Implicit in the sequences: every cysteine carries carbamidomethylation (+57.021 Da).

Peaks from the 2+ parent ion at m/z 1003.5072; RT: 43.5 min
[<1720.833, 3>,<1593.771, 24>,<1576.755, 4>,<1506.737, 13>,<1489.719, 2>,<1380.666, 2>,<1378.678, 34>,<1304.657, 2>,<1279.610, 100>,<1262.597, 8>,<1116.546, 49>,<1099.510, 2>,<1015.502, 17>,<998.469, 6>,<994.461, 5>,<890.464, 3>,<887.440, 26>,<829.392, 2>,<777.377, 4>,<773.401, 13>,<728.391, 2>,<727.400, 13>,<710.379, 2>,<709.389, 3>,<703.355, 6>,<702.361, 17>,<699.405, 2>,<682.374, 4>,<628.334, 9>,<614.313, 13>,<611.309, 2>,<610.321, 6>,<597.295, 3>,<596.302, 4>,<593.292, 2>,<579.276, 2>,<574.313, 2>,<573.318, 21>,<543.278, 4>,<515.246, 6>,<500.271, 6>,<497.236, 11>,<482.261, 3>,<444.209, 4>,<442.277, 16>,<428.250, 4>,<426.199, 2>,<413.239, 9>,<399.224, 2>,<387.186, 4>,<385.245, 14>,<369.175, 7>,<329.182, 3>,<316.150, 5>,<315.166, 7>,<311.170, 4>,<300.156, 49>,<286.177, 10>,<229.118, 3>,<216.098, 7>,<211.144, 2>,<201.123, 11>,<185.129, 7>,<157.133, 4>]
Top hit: IADISQVYTQNAEMRPLG
Probability: 99%
Competing matches: none
Precursor mass error: +3.0 ppm
Share of listed intensity explained: 86%
Protein's organism: Homo sapiens
Neutral mass: 2005.000 Da
Residues whose order the peaks leave open: I1-A2, P16-G18
Ion assignments: 157.13: a2, 185.13: b2, 201.12: IS internal, 211.14: PL internal, 216.10: SQ internal, 229.12: DI internal, 286.18: y3, 300.16: b3, 311.17: ISQ-H2O internal, 315.17: SQV internal, 316.15: DIS internal, 329.18: ISQ internal, 385.25: a4, 387.19: ADIS internal, 413.24: b4, 428.25: ISQV internal, 442.28: y4, 444.21: DISQ internal, 482.26: b5-H2O, 500.27: b5, 573.32: y5, 610.32: b6-H2O, 611.31: b6-NH3, 628.33: b6, 699.41: a7, 702.36: y6, 709.39: b7-H2O, 710.38: b7-NH3, 727.40: b7, 773.40: y7, 887.44: y8, 890.46: b8, 998.47: y9-NH3, 1015.50: y9, 1116.55: y10, 1279.61: y11, 1304.66: b12, 1378.68: y12, 1489.72: y13-NH3, 1506.74: y13, 1576.76: y14-NH3, 1593.77: y14, 1720.83: b15

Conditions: This sample is of Homo sapiens origin. Spectra were acquired by HCD fragmentation.